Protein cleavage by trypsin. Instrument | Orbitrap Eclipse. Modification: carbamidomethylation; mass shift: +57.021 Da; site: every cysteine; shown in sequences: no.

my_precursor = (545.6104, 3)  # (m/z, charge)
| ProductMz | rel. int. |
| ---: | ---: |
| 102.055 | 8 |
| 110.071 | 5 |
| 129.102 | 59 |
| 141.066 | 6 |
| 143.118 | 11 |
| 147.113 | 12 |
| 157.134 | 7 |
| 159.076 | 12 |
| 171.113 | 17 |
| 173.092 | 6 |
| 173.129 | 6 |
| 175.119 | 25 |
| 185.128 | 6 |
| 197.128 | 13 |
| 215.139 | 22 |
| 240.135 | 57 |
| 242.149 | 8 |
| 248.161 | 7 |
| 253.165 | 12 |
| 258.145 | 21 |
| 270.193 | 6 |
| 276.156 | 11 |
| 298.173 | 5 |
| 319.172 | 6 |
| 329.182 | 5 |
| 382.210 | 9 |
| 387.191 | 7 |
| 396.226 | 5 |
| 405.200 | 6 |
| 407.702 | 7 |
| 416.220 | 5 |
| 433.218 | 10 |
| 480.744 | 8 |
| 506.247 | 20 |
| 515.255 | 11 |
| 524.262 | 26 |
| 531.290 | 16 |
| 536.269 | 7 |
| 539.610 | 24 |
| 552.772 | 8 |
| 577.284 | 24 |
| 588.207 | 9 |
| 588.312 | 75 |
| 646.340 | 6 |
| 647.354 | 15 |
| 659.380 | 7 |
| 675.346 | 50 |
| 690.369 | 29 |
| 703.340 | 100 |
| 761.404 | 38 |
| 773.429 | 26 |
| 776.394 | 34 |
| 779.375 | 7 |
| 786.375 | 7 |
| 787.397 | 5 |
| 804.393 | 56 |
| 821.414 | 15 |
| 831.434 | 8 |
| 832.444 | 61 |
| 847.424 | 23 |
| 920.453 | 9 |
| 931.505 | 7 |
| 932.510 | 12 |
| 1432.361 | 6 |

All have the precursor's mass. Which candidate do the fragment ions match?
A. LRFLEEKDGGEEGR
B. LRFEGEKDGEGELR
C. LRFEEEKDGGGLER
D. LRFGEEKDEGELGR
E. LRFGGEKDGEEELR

Best fit: C
b and y ion matches: 3 for A, 2 for B, 12 for C, 4 for D and 4 for E.

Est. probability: 0.99
Peak annotations:
- 102.055: imm(E)
- 175.119: y1
- 253.165: b2-17
- 270.193: b2
- 387.191: internal-EEK
- 416.220: y8^2+
- 433.218: internal-RFE
- 480.744: y9^2+
- 515.255: b8-18^2+
- 524.262: b8^2+
- 531.290: y5
- 539.610: p-18^3+
- 552.772: b9^2+
- 588.312: y6
- 647.354: a5
- 675.346: b5
- 703.340: y7
- 776.394: a6
- 786.375: b6-18
- 804.393: b6
- 831.434: y8
Likely co-fragmented peptide: GTVAALATEEK (2+), giving y1 147.113, b2 159.076, b3 258.145, y2 276.156, b4 329.182, y3 405.200, y4 506.247, y5 577.284, y6 690.369, y7 761.404, y8 832.444